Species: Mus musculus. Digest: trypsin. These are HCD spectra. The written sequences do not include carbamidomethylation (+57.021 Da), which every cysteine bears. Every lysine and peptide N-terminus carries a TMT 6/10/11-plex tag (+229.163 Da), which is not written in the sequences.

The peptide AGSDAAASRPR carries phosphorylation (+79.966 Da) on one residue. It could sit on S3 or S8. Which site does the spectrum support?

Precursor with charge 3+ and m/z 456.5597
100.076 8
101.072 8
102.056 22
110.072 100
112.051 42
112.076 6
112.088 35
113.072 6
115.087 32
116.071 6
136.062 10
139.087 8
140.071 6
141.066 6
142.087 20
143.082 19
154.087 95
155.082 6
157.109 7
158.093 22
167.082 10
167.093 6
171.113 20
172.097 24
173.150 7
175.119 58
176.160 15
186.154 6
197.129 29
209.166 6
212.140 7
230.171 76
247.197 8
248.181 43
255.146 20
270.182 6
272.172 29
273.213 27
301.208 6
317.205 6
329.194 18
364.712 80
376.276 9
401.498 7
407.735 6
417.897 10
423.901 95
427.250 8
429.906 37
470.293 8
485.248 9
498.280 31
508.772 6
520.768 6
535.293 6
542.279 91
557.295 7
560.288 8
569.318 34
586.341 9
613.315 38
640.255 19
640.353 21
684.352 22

The site is S3: AGS(+79.97)DAAASRPR. Placement on S3 fits y6++ at 329.194, y7++ at 364.712 and b4 at 640.255; placement on S8 does not.

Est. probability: 99%
Matched peaks: 112.088: Imm-R-NH3, 115.087: int. AA-CO, 143.082: int. AA, 157.109: y1-H2O, 158.093: y1-NH3, 175.119: y1, 230.171: intact tag, 255.146: y2-NH3, 272.172: y2, 273.213: a1, 301.208: b1, 329.194: y6++, 364.712: y7++, 423.901: precursor-H3PO4+++, 427.250: b3-H3PO4, 485.248: y10-H3PO4++, 498.280: y4-NH3, 542.279: b4-H3PO4, 569.318: y5-NH3, 586.341: y5, 613.315: b5-H3PO4, 640.255: b4, 640.353: y6-NH3, 684.352: b6-H3PO4